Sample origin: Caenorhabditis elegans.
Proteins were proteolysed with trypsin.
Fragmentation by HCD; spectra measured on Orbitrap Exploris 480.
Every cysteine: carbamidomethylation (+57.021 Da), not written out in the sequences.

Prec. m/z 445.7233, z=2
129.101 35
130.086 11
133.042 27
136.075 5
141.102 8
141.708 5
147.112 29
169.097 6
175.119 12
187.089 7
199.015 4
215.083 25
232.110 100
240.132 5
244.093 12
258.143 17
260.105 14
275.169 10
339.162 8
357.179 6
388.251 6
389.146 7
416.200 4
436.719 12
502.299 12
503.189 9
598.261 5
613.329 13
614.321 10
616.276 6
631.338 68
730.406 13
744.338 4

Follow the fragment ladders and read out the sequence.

Converting the precursor at m/z 445.7233 (2+) to neutral mass gives 889.432 Da.

y ions, from the C-terminus, starting at water plus a proton (19.018):
y1 147.112: +128.094 = K
y2 275.169: +128.057 = Q
y3 388.251: +113.082 = L/I
y4 502.299: +114.048 = N
y5 631.338: +129.039 = E
y6 730.406: +99.068 = V
Mass difference, last y ion to MH+: 160.03 = C(+57.02)

b series (read from the N-terminus; start 1.007, a proton):
b2 260.105: +259.098 = perhaps C(+57.02) + V, or M + Q (order unknown)
b3 389.146: +129.041 = E
b4 503.189: +114.043 = N
b5 616.276: +113.087 = L/I
b6 744.338: +128.062 = Q
From the last b ion to the whole peptide (MH+, less water): 128.09 = K

The peptide CVENLQK is the match, with a theoretical mass of 889.433 Da. These steps cannot tell L from I.

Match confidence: near certain
Peak annotations:
129.101,y1-H2O
130.086,y1-NH3
133.042,a1
147.112,y1
232.110,a2
244.093,EN internal
258.143,y2-NH3
260.105,b2
275.169,y2
388.251,y3
389.146,b3
436.719,p-H2O^2
502.299,y4
503.189,b4
598.261,b5-H2O
613.329,y5-H2O
614.321,y5-NH3
616.276,b5
631.338,y5
730.406,y6
744.338,b6